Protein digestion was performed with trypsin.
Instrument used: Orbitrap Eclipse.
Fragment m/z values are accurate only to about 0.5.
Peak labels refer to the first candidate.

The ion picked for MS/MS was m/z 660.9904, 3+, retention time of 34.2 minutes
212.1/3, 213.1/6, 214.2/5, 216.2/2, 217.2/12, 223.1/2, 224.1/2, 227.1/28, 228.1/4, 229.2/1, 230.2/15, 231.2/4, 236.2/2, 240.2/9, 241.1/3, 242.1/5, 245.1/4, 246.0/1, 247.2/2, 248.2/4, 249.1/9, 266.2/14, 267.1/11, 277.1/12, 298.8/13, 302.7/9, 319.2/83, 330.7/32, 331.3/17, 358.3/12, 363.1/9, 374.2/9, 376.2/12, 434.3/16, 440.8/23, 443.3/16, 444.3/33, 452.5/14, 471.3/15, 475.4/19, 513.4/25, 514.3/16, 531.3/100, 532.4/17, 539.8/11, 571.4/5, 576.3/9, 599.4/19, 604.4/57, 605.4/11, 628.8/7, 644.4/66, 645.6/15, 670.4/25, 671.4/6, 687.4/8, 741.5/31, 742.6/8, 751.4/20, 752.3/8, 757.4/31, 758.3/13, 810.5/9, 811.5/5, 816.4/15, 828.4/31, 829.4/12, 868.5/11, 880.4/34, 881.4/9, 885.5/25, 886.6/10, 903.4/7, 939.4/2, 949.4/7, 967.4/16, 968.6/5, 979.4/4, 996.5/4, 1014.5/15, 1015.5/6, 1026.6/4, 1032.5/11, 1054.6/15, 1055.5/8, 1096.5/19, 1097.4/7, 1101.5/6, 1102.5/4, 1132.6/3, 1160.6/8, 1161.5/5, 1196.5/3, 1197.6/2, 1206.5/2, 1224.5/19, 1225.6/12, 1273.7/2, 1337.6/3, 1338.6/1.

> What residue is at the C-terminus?
Arginine [R].

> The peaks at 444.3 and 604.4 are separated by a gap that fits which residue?
For a gap of 160.1, the match is cysteine (C) with carbamidomethylation, with residue mass 160.0.

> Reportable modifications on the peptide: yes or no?
Yes, the peptide has a TMT 6/10/11-plex tag on the N-terminus, carbamidomethylation on C3 and oxidation on M4.

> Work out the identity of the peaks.
245.1 [y2-NH3], 266.2 [y5++], 319.2 [y3], 331.3 [b1], 434.3 [y4], 443.3 [y8++], 444.3 [b2], 531.3 [y5], 532.4 [y5 13C], 539.8 [b7-H2O++], 576.3 [a3], 604.4 [b3], 605.4 [b3 13C], 644.4 [y6], 645.6 [y6 13C], 751.4 [b4], 752.3 [b4 13C], 757.4 [y7], 758.3 [y7 13C], 880.4 [b5], 881.4 [b5 13C], 885.5 [y8], 886.6 [y8 13C], 939.4 [a6], 949.4 [b6-H2O], 967.4 [b6], 968.6 [b6 13C], 996.5 [y9-H2O], 1014.5 [y9], 1015.5 [y9 13C], 1096.5 [b7], 1097.4 [b7 13C], 1101.5 [y10], 1102.5 [y10 13C], 1224.5 [b8], 1225.6 [b8 13C], 1337.6 [b9], 1338.6 [b9 13C]

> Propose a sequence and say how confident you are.
[TMT6plex]-TLC[Carbamidomethyl]M[Oxidation]ESEQILPDGSR
P(correct): 99%

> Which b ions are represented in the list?
b1, b2, b3, b4, b5, b6, b7, b8 and b9.

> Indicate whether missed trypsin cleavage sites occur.
Zero.

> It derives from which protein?
Sucrase-isomaltase, intestinal (Mgam, A0A571BF69), residues 3224 to 3238 (other genes whose proteins hold it: 1).